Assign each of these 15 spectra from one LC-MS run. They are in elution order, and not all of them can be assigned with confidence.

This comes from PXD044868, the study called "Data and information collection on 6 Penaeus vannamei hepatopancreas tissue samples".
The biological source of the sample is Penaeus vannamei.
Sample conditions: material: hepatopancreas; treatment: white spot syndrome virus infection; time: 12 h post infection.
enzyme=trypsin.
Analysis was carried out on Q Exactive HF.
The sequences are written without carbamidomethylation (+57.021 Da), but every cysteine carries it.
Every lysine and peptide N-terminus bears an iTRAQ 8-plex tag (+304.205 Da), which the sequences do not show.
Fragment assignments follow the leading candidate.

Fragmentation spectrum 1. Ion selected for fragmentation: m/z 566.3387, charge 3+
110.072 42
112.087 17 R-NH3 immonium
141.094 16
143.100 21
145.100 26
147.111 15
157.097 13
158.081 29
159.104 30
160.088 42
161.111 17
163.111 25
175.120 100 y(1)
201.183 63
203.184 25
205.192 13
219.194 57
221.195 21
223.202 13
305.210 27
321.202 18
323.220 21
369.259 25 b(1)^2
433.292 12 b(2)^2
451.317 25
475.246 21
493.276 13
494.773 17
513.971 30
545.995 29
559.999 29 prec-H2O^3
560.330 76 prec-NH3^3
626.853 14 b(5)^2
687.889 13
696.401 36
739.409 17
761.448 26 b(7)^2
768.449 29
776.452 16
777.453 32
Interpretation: KQEEELRR isolated at M+1 95%
Matched intensity: 27%
Cleavages seen: 4 of 7
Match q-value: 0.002
Neutral mass: 1695.994 Da (M+1 peak)

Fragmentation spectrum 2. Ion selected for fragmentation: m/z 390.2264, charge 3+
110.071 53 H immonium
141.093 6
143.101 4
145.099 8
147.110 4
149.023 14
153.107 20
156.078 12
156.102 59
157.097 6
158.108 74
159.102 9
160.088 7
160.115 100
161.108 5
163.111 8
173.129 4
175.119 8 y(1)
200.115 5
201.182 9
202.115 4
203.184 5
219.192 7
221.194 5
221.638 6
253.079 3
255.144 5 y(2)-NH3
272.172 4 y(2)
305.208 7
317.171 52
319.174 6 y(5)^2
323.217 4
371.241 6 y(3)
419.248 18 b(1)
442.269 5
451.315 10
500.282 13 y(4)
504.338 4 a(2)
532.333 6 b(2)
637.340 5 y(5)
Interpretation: NLHEVPR 90%
Matched intensity: 22%
Cleavages seen: 6 of 6
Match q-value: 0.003
Neutral mass: 1167.657 Da

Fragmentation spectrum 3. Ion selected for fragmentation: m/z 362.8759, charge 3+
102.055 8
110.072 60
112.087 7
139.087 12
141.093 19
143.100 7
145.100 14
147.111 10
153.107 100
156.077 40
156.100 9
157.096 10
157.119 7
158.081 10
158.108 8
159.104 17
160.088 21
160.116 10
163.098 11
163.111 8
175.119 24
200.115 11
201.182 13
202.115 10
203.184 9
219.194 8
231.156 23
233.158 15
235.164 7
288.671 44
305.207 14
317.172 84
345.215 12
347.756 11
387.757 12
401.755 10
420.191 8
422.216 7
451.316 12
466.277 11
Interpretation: no peptide assigned
Neutral mass: 1085.606 Da

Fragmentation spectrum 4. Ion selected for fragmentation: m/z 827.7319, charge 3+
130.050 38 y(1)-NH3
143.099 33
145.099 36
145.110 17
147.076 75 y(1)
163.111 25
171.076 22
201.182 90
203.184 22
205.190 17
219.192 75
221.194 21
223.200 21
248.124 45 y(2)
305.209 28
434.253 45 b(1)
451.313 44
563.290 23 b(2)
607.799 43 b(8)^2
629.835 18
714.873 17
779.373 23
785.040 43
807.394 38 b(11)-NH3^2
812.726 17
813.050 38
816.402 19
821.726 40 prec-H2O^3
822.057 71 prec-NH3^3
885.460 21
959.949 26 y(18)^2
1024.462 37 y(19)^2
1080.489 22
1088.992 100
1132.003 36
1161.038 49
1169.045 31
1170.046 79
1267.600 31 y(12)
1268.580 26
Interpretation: EETSSGYRPYRPTSGSSSTQ 80%
Neutral mass: 2480.174 Da

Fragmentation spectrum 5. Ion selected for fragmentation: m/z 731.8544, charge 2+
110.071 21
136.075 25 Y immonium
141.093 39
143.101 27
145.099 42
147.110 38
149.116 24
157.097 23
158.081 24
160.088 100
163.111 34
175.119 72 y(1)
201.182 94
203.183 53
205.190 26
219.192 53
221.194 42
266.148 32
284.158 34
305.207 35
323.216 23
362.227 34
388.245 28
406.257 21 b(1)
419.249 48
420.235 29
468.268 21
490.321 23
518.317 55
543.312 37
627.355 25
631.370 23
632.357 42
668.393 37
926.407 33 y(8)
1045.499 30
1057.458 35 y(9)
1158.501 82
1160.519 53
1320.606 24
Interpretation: TMGNMTYNAR 65%
Neutral mass: 1461.694 Da

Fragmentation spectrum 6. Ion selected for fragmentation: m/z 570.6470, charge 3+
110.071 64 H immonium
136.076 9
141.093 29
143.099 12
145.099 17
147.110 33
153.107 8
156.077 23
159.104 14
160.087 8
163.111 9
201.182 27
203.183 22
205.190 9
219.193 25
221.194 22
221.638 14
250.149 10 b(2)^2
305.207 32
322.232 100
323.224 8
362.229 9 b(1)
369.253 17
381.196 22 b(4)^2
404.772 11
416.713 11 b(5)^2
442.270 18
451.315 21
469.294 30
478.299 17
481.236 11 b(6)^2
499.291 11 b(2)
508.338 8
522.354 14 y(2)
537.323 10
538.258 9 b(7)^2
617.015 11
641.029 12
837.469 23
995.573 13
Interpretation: GHFDAENIKA 99%
Matched intensity: 21%
Cleavages seen: 7 of 9
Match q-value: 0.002
Neutral mass: 1708.919 Da

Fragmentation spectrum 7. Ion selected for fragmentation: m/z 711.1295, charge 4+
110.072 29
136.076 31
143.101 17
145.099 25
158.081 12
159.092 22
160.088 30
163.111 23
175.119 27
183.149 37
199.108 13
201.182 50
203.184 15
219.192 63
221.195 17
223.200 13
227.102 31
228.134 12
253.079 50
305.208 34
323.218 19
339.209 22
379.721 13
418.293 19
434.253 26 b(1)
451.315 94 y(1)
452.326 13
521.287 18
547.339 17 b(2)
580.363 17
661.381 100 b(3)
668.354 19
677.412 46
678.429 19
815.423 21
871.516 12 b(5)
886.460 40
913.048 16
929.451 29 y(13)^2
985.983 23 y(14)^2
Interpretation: EINPILN[Deamidated]CVVDDRFDDAVK 75%; alternatively EINPILNCVVDDRFDDAVK isolated at M+1 10%
Either deamidation, or the instrument picked a heavier isotope.
Neutral mass: 2840.489 Da

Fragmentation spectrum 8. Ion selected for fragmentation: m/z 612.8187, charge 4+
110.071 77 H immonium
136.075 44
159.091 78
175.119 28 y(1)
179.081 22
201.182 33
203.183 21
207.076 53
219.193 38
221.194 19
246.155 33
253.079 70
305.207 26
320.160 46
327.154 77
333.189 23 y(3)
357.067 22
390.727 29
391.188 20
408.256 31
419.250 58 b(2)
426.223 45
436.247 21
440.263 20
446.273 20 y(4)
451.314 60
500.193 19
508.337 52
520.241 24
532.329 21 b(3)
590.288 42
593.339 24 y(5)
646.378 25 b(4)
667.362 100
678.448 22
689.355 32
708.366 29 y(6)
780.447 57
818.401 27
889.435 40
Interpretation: GGINPNFIHAANTEDFLTGR 90%
Matched intensity: 20%
Cleavages seen: 8 of 19
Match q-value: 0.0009
Neutral mass: 2447.246 Da

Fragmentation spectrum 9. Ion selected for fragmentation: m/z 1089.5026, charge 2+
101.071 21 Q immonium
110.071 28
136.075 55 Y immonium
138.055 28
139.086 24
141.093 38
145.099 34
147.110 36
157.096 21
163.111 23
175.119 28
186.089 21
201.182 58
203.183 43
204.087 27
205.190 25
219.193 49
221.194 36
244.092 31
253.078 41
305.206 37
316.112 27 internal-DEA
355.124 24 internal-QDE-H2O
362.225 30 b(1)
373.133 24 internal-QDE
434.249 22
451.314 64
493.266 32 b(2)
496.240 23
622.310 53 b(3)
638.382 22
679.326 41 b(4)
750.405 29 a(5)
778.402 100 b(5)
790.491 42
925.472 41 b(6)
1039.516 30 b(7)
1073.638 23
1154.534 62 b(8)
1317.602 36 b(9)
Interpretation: GMEGVFNDYGQQDEALT 99%
Matched intensity: 42%
Cleavages seen: 9 of 16
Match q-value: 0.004
Neutral mass: 2176.991 Da

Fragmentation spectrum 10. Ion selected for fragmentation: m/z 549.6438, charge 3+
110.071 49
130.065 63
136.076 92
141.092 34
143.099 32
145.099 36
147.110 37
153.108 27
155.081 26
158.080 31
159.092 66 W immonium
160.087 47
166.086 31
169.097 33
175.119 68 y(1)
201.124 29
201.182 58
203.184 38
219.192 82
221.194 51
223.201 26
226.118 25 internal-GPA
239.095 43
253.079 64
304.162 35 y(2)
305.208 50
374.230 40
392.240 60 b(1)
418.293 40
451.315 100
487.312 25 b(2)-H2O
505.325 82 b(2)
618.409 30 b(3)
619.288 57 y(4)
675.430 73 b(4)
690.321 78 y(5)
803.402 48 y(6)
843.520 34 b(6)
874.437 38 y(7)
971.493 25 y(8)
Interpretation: SLLGPALAWEER isolated at M+1 99%
Matched intensity: 39%
Cleavages seen: 10 of 11
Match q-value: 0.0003
Neutral mass: 1645.910 Da (M+1 peak)

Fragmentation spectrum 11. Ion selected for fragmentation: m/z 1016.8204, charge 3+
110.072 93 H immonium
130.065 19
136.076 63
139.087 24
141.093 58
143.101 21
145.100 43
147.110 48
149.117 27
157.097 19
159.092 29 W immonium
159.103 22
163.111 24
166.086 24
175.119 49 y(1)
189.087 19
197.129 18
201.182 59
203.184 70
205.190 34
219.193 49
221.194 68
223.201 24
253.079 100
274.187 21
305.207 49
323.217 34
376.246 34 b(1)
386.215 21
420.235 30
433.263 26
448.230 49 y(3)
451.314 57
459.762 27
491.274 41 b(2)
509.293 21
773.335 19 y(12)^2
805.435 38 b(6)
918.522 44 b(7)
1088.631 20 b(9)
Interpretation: ADGGSLLVAVDEAPDHNM[Oxidation]SVWDWSR isolated at M+1 65%; alternatively ADGGSLLVAVDEAP[Oxidation]DHNMSVWDWSR isolated at M+1 10%; alternatively ADGGSLLVAVDEAPDHNMSVW[Oxidation]DWSR isolated at M+1 5%
The peaks do not settle the modification site.
Neutral mass: 3047.439 Da (M+1 peak)

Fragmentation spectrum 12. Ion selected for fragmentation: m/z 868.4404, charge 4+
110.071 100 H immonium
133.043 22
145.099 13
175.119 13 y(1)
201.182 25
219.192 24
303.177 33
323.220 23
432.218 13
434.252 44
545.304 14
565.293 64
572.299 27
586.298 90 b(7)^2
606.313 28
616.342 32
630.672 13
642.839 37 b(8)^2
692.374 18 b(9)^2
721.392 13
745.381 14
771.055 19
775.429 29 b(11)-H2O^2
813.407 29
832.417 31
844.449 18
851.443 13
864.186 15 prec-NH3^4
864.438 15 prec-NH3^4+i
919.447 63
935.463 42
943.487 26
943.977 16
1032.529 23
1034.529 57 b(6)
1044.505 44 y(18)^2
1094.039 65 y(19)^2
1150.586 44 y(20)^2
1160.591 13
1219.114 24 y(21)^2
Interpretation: RLSQ[Deamidated]DEHIVPSTIASQQILDQQEDQMR 40%
Neutral mass: 3469.732 Da

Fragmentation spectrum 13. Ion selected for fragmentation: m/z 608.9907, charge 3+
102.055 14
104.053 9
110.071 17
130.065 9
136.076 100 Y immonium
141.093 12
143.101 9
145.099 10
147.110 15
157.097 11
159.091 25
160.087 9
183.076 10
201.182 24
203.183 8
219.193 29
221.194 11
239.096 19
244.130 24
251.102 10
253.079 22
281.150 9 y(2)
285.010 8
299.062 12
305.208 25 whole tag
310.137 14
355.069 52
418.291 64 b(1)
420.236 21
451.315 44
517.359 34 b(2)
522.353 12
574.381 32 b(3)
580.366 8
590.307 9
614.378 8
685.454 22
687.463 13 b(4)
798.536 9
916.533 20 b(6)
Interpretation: LVGLNDLNQGTDYV 80%
Neutral mass: 1823.950 Da

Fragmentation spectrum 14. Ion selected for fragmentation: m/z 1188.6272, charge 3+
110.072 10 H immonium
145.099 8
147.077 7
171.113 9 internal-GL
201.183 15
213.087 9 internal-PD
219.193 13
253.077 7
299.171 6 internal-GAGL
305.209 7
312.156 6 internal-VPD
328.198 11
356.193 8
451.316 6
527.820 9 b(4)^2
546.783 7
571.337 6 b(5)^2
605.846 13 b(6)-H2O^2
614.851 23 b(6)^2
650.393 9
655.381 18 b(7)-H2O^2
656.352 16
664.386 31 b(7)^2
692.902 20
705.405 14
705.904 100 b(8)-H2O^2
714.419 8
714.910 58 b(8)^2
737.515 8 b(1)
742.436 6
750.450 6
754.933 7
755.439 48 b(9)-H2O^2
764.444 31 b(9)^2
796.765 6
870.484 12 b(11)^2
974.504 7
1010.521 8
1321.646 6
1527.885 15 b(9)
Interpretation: KSTESSVTVPDVPSIHDLFAEAEAGGAGLA 90%
Matched intensity: 67%
Cleavages seen: 8 of 29
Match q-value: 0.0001
Neutral mass: 3562.860 Da

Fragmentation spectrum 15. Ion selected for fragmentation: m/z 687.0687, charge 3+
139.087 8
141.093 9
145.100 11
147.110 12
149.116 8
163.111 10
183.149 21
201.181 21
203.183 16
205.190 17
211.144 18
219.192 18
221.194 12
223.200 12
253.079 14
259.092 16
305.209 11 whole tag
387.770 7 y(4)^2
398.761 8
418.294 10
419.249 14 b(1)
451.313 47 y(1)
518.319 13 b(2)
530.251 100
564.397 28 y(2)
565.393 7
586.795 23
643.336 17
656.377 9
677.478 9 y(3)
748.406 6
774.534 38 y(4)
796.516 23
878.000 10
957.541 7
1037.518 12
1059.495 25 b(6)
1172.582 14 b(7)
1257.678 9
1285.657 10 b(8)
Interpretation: NVFQEDILPLLK with a sodium ion in place of a proton (+21.982 Da); the site is not settled 90%
Neutral mass: 2058.184 Da